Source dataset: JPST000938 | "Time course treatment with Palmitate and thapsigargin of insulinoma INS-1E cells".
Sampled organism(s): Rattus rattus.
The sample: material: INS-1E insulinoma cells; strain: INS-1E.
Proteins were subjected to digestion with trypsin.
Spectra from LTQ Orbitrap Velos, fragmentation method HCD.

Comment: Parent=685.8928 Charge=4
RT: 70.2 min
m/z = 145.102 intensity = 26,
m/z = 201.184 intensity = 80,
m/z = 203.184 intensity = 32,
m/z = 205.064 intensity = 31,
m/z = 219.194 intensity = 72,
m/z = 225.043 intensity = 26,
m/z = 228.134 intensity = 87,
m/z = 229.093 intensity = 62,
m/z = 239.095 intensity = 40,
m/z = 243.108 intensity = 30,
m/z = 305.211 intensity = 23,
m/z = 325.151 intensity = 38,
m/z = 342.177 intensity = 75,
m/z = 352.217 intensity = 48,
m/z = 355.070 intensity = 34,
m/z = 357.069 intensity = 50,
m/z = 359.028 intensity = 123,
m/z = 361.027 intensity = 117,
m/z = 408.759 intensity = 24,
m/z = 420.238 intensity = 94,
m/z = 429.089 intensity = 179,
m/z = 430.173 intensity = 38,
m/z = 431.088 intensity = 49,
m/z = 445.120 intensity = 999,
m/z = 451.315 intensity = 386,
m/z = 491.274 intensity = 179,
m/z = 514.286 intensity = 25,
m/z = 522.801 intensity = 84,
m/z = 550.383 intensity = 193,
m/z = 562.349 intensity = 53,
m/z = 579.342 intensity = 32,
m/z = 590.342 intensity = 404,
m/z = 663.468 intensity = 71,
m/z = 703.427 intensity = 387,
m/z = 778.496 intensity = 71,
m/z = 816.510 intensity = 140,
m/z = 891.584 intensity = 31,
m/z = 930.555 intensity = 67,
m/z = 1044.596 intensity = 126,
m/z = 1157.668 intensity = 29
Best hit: [+304.2054]-DAVLLNNIVQNFGM[+15.9949]LDLVK[+304.2054]
Certainty: near certain
Modified residues: an iTRAQ 8-plex tag on the N-terminus, oxidation on M14 and an iTRAQ 8-plex tag on K19
Chemical formula: C109[13C]14H206N30[15N]2O35S
Calculated monoisotopic mass: 2739.5454 Da
Error: -1.2 ppm
Share of listed intensity explained: 55%
Bond coverage: 13 of 18
Neutral mass: 2739.542 Da
Interpreted peaks:
590.342  b3
703.427  b4
451.315  y1
550.383  y2
491.274  b2
816.510  b5
1044.596  b7
420.238  b1
228.134  LN internal
342.177  LNN internal
778.496  y4
663.468  y3
930.555  b6
229.093  NN internal
562.349  a3
205.064  GM[+15.9949] internal
891.584  y5
243.108  QN internal
1157.668  b8
305.211  tag ion